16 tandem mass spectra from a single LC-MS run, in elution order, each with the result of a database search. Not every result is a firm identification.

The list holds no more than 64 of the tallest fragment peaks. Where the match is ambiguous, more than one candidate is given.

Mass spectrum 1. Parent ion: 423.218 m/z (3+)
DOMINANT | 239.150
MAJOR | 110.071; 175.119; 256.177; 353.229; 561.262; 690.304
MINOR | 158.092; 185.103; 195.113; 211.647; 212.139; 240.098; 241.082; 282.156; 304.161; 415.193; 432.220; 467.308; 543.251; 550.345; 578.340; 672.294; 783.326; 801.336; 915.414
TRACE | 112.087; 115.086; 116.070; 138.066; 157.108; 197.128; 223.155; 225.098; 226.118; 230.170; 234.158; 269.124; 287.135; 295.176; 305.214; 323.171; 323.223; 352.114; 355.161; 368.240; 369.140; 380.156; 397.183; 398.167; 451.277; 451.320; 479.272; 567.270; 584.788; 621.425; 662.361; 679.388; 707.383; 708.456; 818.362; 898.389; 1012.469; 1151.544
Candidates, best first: no confident match
Precursor neutral mass: 1266.632 Da

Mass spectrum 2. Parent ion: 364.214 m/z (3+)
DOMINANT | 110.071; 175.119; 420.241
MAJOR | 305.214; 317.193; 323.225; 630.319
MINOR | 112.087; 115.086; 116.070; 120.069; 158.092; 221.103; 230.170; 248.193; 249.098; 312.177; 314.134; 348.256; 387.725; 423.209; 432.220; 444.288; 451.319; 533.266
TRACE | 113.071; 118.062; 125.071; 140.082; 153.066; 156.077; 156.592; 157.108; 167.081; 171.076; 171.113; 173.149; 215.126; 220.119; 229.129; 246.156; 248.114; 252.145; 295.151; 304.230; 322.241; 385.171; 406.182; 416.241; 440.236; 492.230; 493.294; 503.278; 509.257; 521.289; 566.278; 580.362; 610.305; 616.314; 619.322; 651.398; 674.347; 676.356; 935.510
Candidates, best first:
* (+304.21)-RPTDAAR - almost certain
Theoretical neutral mass: 1089.6215 Da; Share of listed intensity explained: 38%; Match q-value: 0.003; Precursor neutral mass: 1089.620 Da
Ions assigned: 112.087 = Imm-R-NH3, 157.108 = y1-H2O, 158.092 = y1-NH3, 175.119 = y1, 229.129 = y2-NH3, 246.156 = y2, 305.214 = whole tag, 314.134 = internal-PTD, 317.193 = y3, 385.171 = internal-PTDA, 387.725 = b4++, 432.220 = y4, 533.266 = y5, 630.319 = y6

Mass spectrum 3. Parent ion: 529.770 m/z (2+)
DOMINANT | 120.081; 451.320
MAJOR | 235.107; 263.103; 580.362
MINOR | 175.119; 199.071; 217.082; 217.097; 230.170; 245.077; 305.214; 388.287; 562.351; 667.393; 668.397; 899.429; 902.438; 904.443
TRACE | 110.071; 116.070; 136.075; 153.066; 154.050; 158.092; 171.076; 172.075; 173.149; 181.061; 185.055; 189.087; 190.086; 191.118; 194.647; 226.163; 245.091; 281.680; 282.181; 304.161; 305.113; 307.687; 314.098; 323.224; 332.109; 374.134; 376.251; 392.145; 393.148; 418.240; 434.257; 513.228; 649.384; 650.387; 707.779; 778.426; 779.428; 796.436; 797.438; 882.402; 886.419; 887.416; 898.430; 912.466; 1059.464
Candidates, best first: unidentified
Precursor neutral mass: 1057.525 Da

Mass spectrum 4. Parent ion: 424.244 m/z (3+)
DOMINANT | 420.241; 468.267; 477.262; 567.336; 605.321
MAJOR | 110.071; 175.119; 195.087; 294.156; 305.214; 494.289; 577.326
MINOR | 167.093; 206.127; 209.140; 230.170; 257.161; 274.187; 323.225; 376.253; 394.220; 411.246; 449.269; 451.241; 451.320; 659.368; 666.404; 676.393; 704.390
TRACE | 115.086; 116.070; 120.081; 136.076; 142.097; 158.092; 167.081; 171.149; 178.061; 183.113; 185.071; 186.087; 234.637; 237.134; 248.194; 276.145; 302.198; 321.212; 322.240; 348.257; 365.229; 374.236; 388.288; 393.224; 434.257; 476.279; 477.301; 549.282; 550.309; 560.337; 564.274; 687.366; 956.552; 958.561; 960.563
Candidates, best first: no peptide assigned
Precursor neutral mass: 1269.710 Da

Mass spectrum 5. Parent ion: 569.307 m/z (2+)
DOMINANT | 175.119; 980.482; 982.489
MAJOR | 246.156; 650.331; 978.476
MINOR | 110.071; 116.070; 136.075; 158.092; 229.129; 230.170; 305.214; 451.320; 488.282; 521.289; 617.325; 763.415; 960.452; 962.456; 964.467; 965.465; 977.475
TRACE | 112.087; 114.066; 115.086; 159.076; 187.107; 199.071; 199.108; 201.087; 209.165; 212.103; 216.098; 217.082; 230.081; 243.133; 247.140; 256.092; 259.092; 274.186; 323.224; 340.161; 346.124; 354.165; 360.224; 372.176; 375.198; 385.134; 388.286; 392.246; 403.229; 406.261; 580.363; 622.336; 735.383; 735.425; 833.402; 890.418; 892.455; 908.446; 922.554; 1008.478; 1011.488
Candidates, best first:
* (+304.21)-SEELEAR - highly likely
Theoretical neutral mass: 1136.5998 Da; Share of listed intensity explained: 38%; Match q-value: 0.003; Precursor neutral mass: 1136.599 Da
Ions assigned: 112.087 = Imm-R-NH3, 158.092 = y1-NH3, 175.119 = y1, 229.129 = y2-NH3, 246.156 = y2, 305.214 = whole tag, 354.165 = internal-EEL-H2O, 372.176 = internal-EEL, 375.198 = y3, 392.246 = b1, 488.282 = y4, 521.289 = b2, 617.325 = y5, 622.336 = a3, 650.331 = b3, 735.425 = a4, 763.415 = b4, 892.455 = b5

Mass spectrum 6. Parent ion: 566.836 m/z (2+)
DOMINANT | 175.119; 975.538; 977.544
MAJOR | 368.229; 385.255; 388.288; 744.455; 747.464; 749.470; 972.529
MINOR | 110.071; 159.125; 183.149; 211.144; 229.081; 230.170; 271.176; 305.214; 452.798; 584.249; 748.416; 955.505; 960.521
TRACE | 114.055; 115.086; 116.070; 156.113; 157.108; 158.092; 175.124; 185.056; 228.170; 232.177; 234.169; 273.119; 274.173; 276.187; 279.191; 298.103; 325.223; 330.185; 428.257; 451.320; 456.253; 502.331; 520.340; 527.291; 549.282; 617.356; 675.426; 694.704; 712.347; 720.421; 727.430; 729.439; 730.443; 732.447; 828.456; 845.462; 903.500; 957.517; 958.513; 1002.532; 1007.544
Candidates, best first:
* (+42.01)-ADSK(+304.21)PLR - about even
Precursor neutral mass: 1131.657 Da
Ions assigned: 114.055 = b1, 157.108 = y1-H2O, 158.092 = y1-NH3, 175.119 = y1, 229.081 = b2, 271.176 = y2-NH3, 298.103 = b3-H2O, 305.214 = whole tag, 368.229 = y3-NH3, 385.255 = y3, 452.798 = y5++, 720.421 = a4, 748.416 = b4, 845.462 = b5

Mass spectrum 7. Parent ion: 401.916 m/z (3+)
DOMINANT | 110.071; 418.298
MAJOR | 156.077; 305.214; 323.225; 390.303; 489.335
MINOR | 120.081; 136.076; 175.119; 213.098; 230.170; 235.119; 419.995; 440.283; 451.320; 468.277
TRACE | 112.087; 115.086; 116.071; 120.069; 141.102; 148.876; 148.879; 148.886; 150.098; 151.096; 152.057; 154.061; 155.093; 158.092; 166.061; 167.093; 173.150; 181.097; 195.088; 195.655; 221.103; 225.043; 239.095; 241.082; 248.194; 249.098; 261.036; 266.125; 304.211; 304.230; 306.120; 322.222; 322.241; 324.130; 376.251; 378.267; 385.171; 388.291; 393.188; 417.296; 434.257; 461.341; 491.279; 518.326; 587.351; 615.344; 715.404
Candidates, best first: unidentified
Precursor neutral mass: 1202.726 Da

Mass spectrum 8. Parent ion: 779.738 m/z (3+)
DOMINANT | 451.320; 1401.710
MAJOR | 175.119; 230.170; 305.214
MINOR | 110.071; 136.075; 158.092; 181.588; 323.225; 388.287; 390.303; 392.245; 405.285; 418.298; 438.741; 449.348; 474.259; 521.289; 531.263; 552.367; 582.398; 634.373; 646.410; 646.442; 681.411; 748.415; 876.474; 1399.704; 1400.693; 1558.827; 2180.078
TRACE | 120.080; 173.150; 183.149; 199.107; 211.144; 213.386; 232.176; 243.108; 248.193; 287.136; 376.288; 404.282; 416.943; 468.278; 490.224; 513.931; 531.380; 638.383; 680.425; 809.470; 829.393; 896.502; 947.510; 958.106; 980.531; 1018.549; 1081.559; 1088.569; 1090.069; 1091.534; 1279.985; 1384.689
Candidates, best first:
* (+304.21)-ILDYSC(+57.02)SQDRDTQK(+304.21) - highly likely
Theoretical neutral mass: 2336.1928 Da; Share of listed intensity explained: 25%; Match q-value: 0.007; Precursor neutral mass: 2336.192 Da
Ions assigned: 136.075 = Imm-Y, 305.214 = whole tag, 390.303 = a1, 418.298 = b1, 451.320 = y1, 531.380 = b2, 646.410 = b3, 680.425 = y3, 809.470 = b4, 829.393 = b11++, 896.502 = b5

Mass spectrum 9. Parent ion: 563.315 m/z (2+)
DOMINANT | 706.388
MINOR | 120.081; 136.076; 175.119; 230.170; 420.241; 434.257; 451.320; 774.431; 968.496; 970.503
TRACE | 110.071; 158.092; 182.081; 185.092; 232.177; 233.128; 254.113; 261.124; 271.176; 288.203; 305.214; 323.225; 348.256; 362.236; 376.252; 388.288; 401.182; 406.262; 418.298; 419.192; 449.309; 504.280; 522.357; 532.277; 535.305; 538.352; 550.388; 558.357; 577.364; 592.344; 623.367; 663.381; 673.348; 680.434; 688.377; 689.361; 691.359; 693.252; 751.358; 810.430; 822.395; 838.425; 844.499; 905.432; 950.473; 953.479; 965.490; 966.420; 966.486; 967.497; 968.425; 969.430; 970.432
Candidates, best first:
* (+304.21)-DPSSFLR - less likely
Precursor neutral mass: 1124.615 Da
Ions assigned: 120.081 = Imm-F, 158.092 = y1-NH3, 175.119 = y1, 185.092 = internal-PS, 271.176 = y2-NH3, 288.203 = y2, 305.214 = whole tag, 419.192 = internal-PSSF, 420.241 = b1, 532.277 = internal-PSSFL, 673.348 = b4-H2O, 688.377 = y6-H2O, 689.361 = y6-NH3, 691.359 = b4, 706.388 = y6, 810.430 = a5, 838.425 = b5

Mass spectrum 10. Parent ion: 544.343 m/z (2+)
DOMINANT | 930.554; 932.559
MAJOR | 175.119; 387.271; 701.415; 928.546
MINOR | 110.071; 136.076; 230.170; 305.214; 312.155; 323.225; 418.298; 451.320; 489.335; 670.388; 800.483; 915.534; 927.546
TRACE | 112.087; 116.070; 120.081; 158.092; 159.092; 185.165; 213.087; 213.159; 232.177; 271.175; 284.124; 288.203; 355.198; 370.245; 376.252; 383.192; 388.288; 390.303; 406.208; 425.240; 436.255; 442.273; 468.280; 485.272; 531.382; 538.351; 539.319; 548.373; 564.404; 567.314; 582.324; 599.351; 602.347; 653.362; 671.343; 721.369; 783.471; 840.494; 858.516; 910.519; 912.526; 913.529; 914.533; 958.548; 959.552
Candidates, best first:
* (+304.21)-IAPDVLR - more likely than not
Precursor neutral mass: 1086.671 Da
Ions assigned: 112.087 = Imm-R-NH3, 158.092 = y1-NH3, 175.119 = y1, 271.175 = y2-NH3, 284.124 = internal-APD, 288.203 = y2, 305.214 = whole tag, 312.155 = internal-PDV, 370.245 = y3-NH3, 383.192 = internal-APDV, 387.271 = y3, 390.303 = a1, 418.298 = b1, 425.240 = internal-PDVL, 485.272 = y4-NH3, 489.335 = b2, 582.324 = y5-NH3, 599.351 = y5, 653.362 = y6-NH3, 670.388 = y6, 701.415 = b4, 800.483 = b5

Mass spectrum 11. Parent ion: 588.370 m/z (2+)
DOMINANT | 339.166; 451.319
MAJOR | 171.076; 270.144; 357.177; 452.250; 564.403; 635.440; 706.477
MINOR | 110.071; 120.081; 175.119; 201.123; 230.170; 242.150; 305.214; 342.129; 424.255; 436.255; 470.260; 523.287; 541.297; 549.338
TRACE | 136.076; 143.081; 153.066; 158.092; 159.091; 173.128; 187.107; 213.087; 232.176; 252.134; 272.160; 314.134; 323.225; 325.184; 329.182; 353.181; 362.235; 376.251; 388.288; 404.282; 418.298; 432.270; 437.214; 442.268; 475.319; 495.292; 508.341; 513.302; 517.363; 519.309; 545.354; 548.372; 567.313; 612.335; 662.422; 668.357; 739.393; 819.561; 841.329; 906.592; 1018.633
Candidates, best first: unknown
Precursor neutral mass: 1174.725 Da

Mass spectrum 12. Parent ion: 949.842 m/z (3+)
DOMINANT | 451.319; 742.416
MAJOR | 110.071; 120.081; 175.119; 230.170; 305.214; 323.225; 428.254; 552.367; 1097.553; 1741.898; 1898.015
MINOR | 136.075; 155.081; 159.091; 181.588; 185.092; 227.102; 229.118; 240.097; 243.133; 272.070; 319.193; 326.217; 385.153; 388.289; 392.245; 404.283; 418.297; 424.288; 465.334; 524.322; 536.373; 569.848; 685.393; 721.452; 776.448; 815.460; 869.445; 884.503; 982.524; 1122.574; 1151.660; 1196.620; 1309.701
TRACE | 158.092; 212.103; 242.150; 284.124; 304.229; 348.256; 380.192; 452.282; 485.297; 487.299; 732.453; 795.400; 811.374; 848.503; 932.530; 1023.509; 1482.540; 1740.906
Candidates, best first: unidentified
Precursor neutral mass: 2846.504 Da

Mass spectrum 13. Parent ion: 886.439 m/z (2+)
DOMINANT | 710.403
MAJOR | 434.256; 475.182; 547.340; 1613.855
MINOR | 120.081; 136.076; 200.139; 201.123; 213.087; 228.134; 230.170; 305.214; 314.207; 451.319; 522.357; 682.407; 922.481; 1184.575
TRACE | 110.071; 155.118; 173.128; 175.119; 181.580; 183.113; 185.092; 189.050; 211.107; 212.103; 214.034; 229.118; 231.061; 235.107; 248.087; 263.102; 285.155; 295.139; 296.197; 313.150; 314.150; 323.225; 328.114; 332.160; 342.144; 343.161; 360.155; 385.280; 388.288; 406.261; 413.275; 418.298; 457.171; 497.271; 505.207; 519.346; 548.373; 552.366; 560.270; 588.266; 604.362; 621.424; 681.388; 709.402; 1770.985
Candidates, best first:
* (+304.21)-ELYPDFDLNLND - more likely than not
Precursor neutral mass: 1770.863 Da
Ions assigned: 120.081 = Imm-F, 136.076 = Imm-Y, 185.092 = internal-PD-CO, 200.139 = internal-LN-CO, 201.123 = internal-DL-CO, 213.087 = internal-PD, 228.134 = internal-LN, 229.118 = internal-DL, 231.061 = y2-NH3, 235.107 = internal-DF-CO, 248.087 = y2, 263.102 = internal-DF, 305.214 = whole tag, 343.161 = y3-H2O, 360.155 = internal-PDF, 406.261 = a1, 434.256 = b1, 475.182 = internal-PDFD, 519.346 = a2, 547.340 = b2, 588.266 = internal-PDFDL, 682.407 = a3, 710.403 = b3, 922.481 = b5, 1184.575 = b7

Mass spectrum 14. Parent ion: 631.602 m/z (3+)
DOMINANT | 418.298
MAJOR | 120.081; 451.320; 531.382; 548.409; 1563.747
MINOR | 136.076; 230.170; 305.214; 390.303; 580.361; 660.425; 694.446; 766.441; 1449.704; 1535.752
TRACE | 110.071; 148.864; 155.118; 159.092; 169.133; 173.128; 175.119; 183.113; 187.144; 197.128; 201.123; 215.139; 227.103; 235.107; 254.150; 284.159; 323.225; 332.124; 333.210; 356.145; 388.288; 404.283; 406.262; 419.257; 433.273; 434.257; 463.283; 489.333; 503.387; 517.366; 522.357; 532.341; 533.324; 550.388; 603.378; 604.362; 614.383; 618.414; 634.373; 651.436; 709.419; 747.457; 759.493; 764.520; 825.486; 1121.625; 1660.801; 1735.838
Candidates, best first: unknown
Precursor neutral mass: 1891.784 Da

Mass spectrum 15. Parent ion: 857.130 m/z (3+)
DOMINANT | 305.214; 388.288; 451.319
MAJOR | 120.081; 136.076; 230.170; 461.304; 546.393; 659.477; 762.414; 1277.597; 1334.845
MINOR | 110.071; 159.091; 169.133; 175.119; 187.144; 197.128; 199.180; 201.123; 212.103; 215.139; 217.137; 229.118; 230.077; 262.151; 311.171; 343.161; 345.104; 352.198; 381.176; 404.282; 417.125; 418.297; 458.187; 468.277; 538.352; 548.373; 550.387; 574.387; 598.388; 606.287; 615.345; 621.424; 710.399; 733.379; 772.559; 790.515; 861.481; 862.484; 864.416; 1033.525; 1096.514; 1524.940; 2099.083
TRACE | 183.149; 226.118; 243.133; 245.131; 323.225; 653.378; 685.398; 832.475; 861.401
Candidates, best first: not identified
Precursor neutral mass: 2568.368 Da

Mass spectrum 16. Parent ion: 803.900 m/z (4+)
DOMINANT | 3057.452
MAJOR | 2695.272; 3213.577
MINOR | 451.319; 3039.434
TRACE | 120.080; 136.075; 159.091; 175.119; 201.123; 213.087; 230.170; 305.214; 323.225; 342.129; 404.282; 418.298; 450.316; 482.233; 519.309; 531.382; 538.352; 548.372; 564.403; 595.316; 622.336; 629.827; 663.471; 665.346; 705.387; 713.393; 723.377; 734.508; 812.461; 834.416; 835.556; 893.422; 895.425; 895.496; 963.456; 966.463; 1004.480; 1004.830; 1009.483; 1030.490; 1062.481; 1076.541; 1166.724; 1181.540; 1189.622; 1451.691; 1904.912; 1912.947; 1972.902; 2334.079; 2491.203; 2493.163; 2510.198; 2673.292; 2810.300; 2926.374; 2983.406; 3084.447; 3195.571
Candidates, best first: unidentified
Precursor neutral mass: 3211.571 Da

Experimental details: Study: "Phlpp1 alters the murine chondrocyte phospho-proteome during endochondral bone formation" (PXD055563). The sample derives from Mus musculus. The enzyme used for digestion was trypsin. These spectra were measured on Orbitrap Fusion Lumos.